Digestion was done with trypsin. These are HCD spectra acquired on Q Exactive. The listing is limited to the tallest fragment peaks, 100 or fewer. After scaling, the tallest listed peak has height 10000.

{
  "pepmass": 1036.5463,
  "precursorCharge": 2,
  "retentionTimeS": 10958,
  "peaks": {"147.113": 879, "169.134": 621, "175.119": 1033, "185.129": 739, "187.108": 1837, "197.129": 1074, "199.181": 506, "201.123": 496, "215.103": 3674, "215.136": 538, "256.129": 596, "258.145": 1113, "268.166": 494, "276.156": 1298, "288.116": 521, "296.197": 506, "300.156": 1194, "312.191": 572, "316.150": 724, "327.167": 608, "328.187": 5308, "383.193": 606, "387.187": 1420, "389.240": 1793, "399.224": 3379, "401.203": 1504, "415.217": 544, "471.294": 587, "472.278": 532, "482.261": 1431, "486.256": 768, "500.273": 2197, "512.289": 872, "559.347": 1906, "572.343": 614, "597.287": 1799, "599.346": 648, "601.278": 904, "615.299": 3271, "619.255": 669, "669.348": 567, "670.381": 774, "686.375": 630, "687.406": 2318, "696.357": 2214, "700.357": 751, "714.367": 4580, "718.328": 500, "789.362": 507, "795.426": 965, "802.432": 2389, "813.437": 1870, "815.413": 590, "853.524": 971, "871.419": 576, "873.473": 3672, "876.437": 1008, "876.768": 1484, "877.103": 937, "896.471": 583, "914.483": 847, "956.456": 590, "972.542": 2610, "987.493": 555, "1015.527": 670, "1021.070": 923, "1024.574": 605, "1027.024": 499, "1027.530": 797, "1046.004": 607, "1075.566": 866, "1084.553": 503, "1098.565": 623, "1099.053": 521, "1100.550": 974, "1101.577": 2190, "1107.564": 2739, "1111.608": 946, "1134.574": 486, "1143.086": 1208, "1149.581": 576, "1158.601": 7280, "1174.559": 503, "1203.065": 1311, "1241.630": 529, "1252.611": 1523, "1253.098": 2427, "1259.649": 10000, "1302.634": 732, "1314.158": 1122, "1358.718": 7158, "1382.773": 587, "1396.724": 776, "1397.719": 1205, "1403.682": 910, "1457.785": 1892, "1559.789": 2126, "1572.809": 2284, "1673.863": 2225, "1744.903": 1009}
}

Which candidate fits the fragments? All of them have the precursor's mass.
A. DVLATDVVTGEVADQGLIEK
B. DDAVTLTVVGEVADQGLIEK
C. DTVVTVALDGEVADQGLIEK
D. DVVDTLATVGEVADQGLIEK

DVLATDVVTGEVADQGLIEK (A).

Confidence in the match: high, 99%
Ion assignments: 1259.65 (y12) | 1158.60 (y11) | 1358.72 (y13) | 328.19 (b3) | 714.37 (b7) | 215.10 (b2) | 873.47 (y8) | 399.22 (b4) | 615.30 (b6) | 972.54 (y9) | 802.43 (y7) | 687.41 (y6) | 1572.81 (y15) | 1673.86 (y16) | 696.36 (b7-H2O) | 500.27 (b5) | 1101.58 (y10) | 559.35 (y5) | 1457.79 (y14) | 813.44 (b8) | 187.11 (a2) | 597.29 (b6-H2O) | 389.24 (y3) | 401.20 (internal LATD) | 482.26 (b5-H2O) | 387.19 (internal ATDV) | 276.16 (y2) | 300.16 (internal EVA) | 258.15 (y2-H2O) | 1744.90 (y17) | 1100.55 (b11) | 795.43 (b8-H2O) | 147.11 (y1) | 914.48 (b9) | 1027.53 (prec-H2O^2) | 670.38 (y6-NH3) | 185.13 (internal LA) | 316.15 (internal TDV) | 686.38 (a7) | 896.47 (b9-H2O) | 415.22 (internal TDVV) | 472.28 (a5) | 1241.63 (y12-H2O) | 1084.55 (y10-NH3) | 201.12 (internal VT)